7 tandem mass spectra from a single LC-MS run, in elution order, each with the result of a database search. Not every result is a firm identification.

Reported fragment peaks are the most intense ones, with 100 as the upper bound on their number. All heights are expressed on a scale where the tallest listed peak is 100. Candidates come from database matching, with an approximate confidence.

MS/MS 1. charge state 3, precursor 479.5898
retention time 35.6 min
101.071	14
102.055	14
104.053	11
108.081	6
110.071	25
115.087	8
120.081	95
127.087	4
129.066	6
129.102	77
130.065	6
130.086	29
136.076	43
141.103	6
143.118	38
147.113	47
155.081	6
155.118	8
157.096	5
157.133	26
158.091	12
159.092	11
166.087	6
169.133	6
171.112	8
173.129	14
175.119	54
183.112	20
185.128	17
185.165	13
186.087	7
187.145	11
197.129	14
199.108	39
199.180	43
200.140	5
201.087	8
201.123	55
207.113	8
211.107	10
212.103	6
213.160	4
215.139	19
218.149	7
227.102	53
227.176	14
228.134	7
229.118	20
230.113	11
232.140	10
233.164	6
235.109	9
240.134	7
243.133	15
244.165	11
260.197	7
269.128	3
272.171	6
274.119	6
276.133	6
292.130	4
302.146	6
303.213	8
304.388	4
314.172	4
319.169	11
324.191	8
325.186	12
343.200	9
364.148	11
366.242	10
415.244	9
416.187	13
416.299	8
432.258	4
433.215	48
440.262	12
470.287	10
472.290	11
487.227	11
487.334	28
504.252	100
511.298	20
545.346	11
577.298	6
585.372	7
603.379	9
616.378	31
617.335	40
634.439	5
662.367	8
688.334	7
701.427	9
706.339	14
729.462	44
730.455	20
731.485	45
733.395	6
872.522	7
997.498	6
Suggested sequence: LTQYAEILANSGR isolated at M+1
Conf.: very strong, 99%
Mods: none
Chemical formula: C62H102N18O21
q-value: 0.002
Order not shown by the fragments: L1-T2, Y4-A5
Peak labels: 175.12 = y1 | 232.14 = y2 | 319.17 = y3 | 433.22 = y4 | 504.25 = y5 | 617.34 = y6 | 215.14 = b2 | 343.20 = b3 | 577.30 = b5 | 706.34 = b6 | 158.09 = y1-NH3 | 302.15 = y3-NH3 | 416.19 = y4-NH3 | 487.23 = y5-NH3 | 197.13 = b2-H2O | 325.19 = b3-H2O | 688.33 = b6-H2O | 187.15 = a2 | 314.17 = internal-AEI | 364.15 = internal-YAE | 101.07 = imm Q | 102.06 = imm E | 136.08 = imm Y

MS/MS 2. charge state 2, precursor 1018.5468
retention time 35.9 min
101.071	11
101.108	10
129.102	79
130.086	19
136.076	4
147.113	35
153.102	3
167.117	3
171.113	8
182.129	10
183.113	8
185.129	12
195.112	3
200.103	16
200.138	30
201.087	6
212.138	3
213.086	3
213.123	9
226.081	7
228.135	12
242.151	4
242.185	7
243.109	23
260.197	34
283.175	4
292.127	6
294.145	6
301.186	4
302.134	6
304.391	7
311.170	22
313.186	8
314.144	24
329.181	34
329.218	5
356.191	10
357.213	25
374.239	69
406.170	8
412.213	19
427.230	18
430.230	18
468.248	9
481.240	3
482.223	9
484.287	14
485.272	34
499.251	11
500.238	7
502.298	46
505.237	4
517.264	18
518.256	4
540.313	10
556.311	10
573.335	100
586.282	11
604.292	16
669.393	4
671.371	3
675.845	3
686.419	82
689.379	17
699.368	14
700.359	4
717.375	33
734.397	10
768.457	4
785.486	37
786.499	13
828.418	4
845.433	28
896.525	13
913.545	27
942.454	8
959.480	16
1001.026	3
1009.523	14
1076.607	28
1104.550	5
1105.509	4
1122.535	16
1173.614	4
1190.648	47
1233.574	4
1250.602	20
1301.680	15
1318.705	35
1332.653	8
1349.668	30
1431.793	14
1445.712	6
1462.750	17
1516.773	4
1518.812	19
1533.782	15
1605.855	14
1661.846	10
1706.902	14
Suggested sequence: KAETSSLQNYQVLAQNLK isolated at M+1
Conf.: very strong, 99%
Mods: none
Chemical formula: C88H147N25O30
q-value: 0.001
Order not shown by the fragments: K1-A2
Peak labels: 147.11 = y1 | 260.20 = y2 | 374.24 = y3 | 502.30 = y4 | 573.34 = y5 | 686.42 = y6 | 785.49 = y7 | 913.55 = y8 | 1076.61 = y9 | 1190.65 = y10 | 1318.71 = y11 | 1431.79 = y12 | 1518.81 = y13 | 1605.86 = y14 | 1706.90 = y15 | 200.14 = b2 | 329.18 = b3 | 430.23 = b4 | 517.26 = b5 | 604.29 = b6 | 717.38 = b7 | 845.43 = b8 | 959.48 = b9 | 1122.54 = b10 | 1250.60 = b11 | 1349.67 = b12 | 1462.75 = b13 | 1533.78 = b14 | 1661.85 = b15 | 129.10 = y1-H2O | 130.09 = y1-NH3 | 242.19 = y2-H2O | 357.21 = y3-NH3 | 484.29 = y4-H2O | 485.27 = y4-NH3 | 556.31 = y5-NH3 | 669.39 = y6-NH3 | 768.46 = y7-NH3 | 896.53 = y8-NH3 | 1173.61 = y10-NH3 | 1301.68 = y11-NH3 | 182.13 = b2-H2O | 183.11 = b2-NH3 | 311.17 = b3-H2O | 412.21 = b4-H2O | 499.25 = b5-H2O | 500.24 = b5-NH3 | 586.28 = b6-H2O | 699.37 = b7-H2O | 828.42 = b8-NH3 | 942.45 = b9-NH3 | 1105.51 = b10-NH3 | 1233.57 = b11-NH3 | 1332.65 = b12-NH3 | 1445.71 = b13-NH3 | 1516.77 = b14-NH3 | 101.11 = a1 | 301.19 = a3 | 689.38 = a7 | 1009.52 = prec-NH3++ | 185.13 = internal-LA | 200.10 = internal-AQ | 201.09 = internal-AE | 228.14 = internal-QV | 242.15 = internal-LQ | 243.11 = internal-QN | 292.13 = internal-YQ | 302.13 = internal-AET | 313.19 = internal-LAQ | 314.14 = internal-AQN | 356.19 = internal-LQN | 406.17 = internal-QNY | 427.23 = internal-LAQN | 505.24 = internal-NYQV | 101.07 = imm Q | 136.08 = imm Y

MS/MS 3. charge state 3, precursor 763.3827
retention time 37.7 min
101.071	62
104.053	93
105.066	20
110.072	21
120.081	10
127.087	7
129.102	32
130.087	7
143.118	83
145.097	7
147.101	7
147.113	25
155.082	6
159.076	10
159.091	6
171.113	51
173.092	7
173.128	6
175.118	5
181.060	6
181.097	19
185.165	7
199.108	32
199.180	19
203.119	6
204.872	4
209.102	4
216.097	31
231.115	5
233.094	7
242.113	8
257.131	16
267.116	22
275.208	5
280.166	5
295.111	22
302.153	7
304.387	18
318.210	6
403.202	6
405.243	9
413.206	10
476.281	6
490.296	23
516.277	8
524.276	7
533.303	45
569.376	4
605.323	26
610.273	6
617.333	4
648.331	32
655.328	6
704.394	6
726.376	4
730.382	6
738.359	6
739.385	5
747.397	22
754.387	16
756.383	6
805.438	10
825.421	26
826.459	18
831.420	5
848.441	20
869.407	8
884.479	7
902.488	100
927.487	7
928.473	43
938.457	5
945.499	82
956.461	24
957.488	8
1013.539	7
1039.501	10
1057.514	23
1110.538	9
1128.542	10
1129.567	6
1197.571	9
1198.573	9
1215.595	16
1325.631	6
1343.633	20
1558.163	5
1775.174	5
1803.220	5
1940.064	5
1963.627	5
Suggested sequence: GLMTTIHAMTASQPTVDGASK[+43.0058]K
Conf.: strong, 90%
Mods: carbamylation on K21
Chemical formula: C95H162N28O33S2
Mass error: -1.7 ppm
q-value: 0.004
Order not shown by the fragments: G1-L2, T5-I6
Peak labels: 147.11 = y1 | 318.21 = y2 | 405.24 = y3 | 476.28 = y4 | 533.30 = y5 | 648.33 = y6 | 747.40 = y7 | 848.44 = y8 | 945.50 = y9 | 171.11 = b2 | 302.15 = b3 | 403.20 = b4 | 617.33 = b6 | 754.39 = b7 | 825.42 = b8 | 956.46 = b9 | 1057.51 = b10 | 1128.54 = b11 | 1215.60 = b12 | 1343.63 = b13 | 129.10 = y1-H2O | 130.09 = y1-NH3 | 516.28 = y5-NH3 | 730.38 = y7-NH3 | 831.42 = y8-NH3 | 927.49 = y9-H2O | 928.47 = y9-NH3 | 938.46 = b9-H2O | 1039.50 = b10-H2O | 1110.54 = b11-H2O | 1197.57 = b12-H2O | 1325.63 = b13-H2O | 869.41 = b17-H2O++ | 143.12 = a2 | 145.10 = internal-TA-CO | 155.08 = internal-TA-H2O | 159.08 = internal-AS | 173.09 = internal-TA | 181.10 = internal-PT-H2O | 199.11 = internal-PT | 209.10 = internal-HA | 216.10 = internal-SQ | 233.09 = internal-MT | 101.07 = imm Q | 104.05 = imm M | 110.07 = imm H | 1198.57 = b12-H2O isotope

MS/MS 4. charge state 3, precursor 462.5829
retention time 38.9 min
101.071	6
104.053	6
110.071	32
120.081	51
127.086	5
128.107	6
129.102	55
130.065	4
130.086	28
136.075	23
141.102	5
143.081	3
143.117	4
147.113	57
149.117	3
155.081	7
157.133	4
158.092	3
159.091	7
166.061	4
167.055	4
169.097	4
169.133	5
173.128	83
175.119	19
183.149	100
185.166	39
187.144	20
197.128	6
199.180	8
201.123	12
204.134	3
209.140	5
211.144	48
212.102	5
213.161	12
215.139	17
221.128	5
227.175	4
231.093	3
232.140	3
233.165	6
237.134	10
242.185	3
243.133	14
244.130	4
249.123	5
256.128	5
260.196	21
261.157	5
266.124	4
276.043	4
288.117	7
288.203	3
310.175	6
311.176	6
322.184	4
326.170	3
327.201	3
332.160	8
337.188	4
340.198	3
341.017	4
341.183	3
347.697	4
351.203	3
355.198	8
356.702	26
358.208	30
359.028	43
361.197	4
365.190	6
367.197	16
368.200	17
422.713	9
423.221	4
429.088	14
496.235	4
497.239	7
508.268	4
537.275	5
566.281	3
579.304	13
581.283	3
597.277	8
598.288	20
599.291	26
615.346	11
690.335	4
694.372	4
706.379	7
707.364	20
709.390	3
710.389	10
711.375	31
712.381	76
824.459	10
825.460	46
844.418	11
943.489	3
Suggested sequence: SILEVHQAFWR
Conf.: very strong, 98%
Mods: none
Chemical formula: C65H96N18O16
Mass error: +1.2 ppm
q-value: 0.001
Order not shown by the fragments: S1-I2, L3-E4
Peak labels: 175.12 = y1 | 361.20 = y2 | 508.27 = y3 | 579.30 = y4 | 707.36 = y5 | 844.42 = y6 | 422.71 = y6++ | 943.49 = y7 | 201.12 = b2 | 158.09 = y1-NH3 | 690.34 = y5-NH3 | 173.13 = a2 | 365.19 = internal-VHQ | 101.07 = imm Q | 110.07 = imm H | 120.08 = imm F | 159.09 = imm W

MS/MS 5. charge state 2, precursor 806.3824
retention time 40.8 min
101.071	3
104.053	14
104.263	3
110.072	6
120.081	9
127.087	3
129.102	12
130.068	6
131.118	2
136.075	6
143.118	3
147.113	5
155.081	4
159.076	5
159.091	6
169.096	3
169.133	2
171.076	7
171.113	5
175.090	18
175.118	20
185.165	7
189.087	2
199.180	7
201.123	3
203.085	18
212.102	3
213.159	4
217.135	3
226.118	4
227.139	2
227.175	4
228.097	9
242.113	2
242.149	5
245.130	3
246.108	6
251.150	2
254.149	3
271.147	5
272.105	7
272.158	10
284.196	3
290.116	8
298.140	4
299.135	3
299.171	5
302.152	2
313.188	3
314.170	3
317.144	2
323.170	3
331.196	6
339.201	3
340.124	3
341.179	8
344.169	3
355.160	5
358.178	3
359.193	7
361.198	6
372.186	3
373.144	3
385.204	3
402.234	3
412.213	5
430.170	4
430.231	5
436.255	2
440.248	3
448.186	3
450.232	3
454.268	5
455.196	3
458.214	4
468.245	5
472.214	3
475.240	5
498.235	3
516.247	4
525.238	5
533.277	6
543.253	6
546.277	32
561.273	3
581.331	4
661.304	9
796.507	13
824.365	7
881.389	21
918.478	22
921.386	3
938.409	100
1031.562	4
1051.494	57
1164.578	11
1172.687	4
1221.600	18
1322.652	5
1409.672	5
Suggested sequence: MASTGLLGGYDANWR
Conf.: moderate, 75%
Peak labels: 175.12 = y1 | 361.20 = y2 | 475.24 = y3 | 546.28 = y4 | 661.30 = y5 | 824.37 = y6 | 881.39 = y7 | 938.41 = y8 | 1051.49 = y9 | 1164.58 = y10 | 1221.60 = y11 | 1322.65 = y12 | 1409.67 = y13 | 203.09 = b2 | 290.12 = b3 | 448.19 = b5 | 561.27 = b6 | 344.17 = y2-NH3 | 458.21 = y3-NH3 | 921.39 = y8-NH3 | 272.11 = b3-H2O | 430.17 = b5-H2O | 543.25 = b6-H2O | 175.09 = a2 | 533.28 = a6 | 143.12 = internal-GL-CO | 159.08 = internal-AS | 171.08 = internal-ST-H2O | 171.11 = internal-GL | 189.09 = internal-ST | 199.18 = internal-LL-CO | 227.18 = internal-LL | 228.10 = internal-STG-H2O | 246.11 = internal-STG | 254.15 = internal-TGL-H2O | 272.16 = internal-TGL | 284.20 = internal-GLL | 317.14 = internal-ASTG | 359.19 = internal-STGL | 104.05 = imm M | 136.08 = imm Y | 159.09 = imm W

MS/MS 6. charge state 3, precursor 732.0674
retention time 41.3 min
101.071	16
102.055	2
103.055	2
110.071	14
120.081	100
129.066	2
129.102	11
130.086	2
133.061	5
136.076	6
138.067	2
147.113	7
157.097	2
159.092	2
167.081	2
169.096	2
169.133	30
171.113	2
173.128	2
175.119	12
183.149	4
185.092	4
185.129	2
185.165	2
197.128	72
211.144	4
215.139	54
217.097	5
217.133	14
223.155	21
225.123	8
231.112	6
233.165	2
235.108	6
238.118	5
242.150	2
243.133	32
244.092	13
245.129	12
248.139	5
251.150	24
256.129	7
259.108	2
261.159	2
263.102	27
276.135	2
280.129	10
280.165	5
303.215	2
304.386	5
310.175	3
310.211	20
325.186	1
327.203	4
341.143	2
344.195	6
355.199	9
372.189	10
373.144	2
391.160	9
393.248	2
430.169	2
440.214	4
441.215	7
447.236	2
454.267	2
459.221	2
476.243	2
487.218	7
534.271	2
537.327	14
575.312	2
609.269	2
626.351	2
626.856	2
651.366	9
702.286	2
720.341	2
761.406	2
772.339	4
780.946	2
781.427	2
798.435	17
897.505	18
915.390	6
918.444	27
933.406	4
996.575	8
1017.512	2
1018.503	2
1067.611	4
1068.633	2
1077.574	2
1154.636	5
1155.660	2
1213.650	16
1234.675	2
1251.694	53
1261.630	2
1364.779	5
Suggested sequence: ELFDQPVLPSAVVFNPHKR isolated at M+1
Conf.: very strong, 99%
Mods: none
Chemical formula: C102H157N27O27
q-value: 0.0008
Order not shown by the fragments: E1-L2, F3-Q5, P6-V7, P16-H17
Peak labels: 175.12 = y1 | 303.22 = y2 | 537.33 = y4 | 651.37 = y5 | 798.44 = y6 | 897.51 = y7 | 996.58 = y8 | 1067.61 = y9 | 1154.64 = y10 | 1251.69 = y11 | 626.35 = y11++ | 1364.78 = y12 | 780.95 = y14++ | 243.13 = b2 | 1234.68 = y11-NH3 | 225.12 = b2-H2O | 372.19 = b3-H2O | 487.22 = b4-H2O | 102.06 = a1 | 215.14 = a2 | 157.10 = internal-PS-CO | 167.08 = internal-PS-H2O | 169.13 = internal-PV-CO | 171.11 = internal-AV | 183.15 = internal-LP-CO | 185.09 = internal-PS | 197.13 = internal-PV | 211.14 = internal-LP | 233.17 = internal-LF-CO | 235.11 = internal-FD-CO | 238.12 = internal-PSA-H2O | 244.09 = internal-DQ | 256.13 = internal-PSA | 261.16 = internal-LF | 263.10 = internal-FD | 310.21 = internal-PVL | 325.19 = internal-QPV | 341.14 = internal-DQP | 355.20 = internal-PSAV | 391.16 = internal-FDQ | 440.21 = internal-DQPV | 454.27 = internal-PSAVV | 101.07 = imm Q | 110.07 = imm H | 120.08 = imm F | 626.86 = y11++ isotope

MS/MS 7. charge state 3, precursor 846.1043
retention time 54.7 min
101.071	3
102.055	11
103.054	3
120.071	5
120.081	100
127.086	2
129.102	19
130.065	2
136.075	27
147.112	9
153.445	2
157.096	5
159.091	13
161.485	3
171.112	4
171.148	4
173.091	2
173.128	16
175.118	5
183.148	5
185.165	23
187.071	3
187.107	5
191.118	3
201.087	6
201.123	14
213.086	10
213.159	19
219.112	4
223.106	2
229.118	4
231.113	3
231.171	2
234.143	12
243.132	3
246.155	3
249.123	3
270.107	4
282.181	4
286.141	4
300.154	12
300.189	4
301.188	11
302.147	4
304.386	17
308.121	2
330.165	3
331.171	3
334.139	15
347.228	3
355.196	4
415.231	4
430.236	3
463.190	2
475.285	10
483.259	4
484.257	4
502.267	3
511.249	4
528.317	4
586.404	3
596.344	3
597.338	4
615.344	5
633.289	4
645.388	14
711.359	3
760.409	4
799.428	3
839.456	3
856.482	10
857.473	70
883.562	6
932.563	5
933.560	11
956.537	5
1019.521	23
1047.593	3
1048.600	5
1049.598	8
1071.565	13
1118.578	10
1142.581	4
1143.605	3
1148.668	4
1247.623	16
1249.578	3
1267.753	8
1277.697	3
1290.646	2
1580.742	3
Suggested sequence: LPGFLSPSYGVEFADVPN[+0.9840]GLGALSK
Conf.: very strong, 99%
Mods: deamidation on N18
Chemical formula: C118H178N26O36
Mass error: +0.5 ppm
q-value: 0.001
Order not shown by the fragments: L1-F4, P7-S8, Y9-G10, G19-L20, G21-A22
Peak labels: 147.11 = y1 | 234.14 = y2 | 347.23 = y3 | 475.29 = y5 | 645.39 = y7 | 760.41 = y8 | 857.47 = y9 | 956.54 = y10 | 1071.57 = y11 | 1142.58 = y12 | 415.23 = b4 | 528.32 = b5 | 615.34 = b6 | 799.43 = b8 | 1019.52 = b10 | 1118.58 = b11 | 1247.62 = b12 | 1580.74 = b15 | 129.10 = y1-H2O | 201.12 = y4-NH3++ | 839.46 = y9-H2O | 597.34 = b6-H2O | 183.15 = a2 | 157.10 = internal-GV | 171.11 = internal-GL | 187.07 = internal-AD | 191.12 = internal-FA-CO | 213.09 = internal-PN[+0.9840] | 219.11 = internal-FA | 229.12 = internal-VE | 270.11 = internal-PN[+0.9840]G | 302.15 = internal-PGF | 308.12 = internal-SYG | 334.14 = internal-FAD | 502.27 = internal-PGFLS | 511.25 = internal-PN[+0.9840]GLGA | 102.06 = imm E | 120.08 = imm F | 136.08 = imm Y

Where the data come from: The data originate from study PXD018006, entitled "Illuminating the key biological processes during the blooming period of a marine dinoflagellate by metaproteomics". Source species: Prorocentrum donghaiense. Metaproteomic comparison of field-collected cells of the bloom-forming marine dinoflagellate Prorocentrum donghaiense at non-bloom, mid-bloom and late-bloom stages, asking how high biomass growth is sustained under low CO2 and inorganic nutrients. The deposited runs appear to be high-pH fractions of peptide samples. Conditions of this sample: material: cells (field phytoplankton); setting: coastal sea, dinoflagellate bloom area; extract: tryptic peptides, high-pH reversed-phase fraction. The peptides result from digestion with trypsin. Acquisition details: instrument Q Exactive HF, fragmentation HCD.